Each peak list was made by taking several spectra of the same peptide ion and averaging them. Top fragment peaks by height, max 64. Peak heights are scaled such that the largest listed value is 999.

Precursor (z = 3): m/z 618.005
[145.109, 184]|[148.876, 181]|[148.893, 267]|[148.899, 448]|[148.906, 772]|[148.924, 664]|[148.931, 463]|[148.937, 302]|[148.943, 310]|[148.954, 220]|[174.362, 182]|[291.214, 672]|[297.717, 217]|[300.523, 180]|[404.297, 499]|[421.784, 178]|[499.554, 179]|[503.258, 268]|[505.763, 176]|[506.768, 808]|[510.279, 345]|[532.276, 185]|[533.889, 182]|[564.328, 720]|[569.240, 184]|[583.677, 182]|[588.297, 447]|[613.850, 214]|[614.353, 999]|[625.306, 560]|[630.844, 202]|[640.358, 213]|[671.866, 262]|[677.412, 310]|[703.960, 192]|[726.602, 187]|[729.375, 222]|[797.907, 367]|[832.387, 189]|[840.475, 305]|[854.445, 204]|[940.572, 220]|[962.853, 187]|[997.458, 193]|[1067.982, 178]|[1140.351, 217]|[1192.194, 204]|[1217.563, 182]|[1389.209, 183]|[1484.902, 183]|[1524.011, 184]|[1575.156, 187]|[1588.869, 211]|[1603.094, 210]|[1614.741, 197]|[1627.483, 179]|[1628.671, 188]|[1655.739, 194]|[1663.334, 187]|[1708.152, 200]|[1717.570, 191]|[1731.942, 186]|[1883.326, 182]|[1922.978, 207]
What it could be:
- [+144.1021]-LHDDK[+144.1021]DYIC[+57.0215]LK[+144.1021] 99%
Mods: an iTRAQ 4-plex tag on the N-terminus, an iTRAQ 4-plex tag on K5, carbamidomethylation on C9 and an iTRAQ 4-plex tag on K11
Molecular formula: C74[13C]9H134N19[15N]3O23S
Monoisotopic mass: 1850.9926 Da
Bond coverage: 9 of 10
Peak labels: 291.214 y1, 404.297 y2, 564.328 y3, 677.412 y4, 840.475 y5, 614.353 y7++, 671.866 y8++, 729.375 y9++, 797.907 y10++, 532.276 y10+++, 510.279 b3, 625.306 b4, 506.768 b6++, 588.297 b7++, 503.258 int. DDK[+144.1021], 145.109 whole tag

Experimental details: The origin of the sample is Plasmodium falciparum. Tandem mass spectra were obtained by HCD.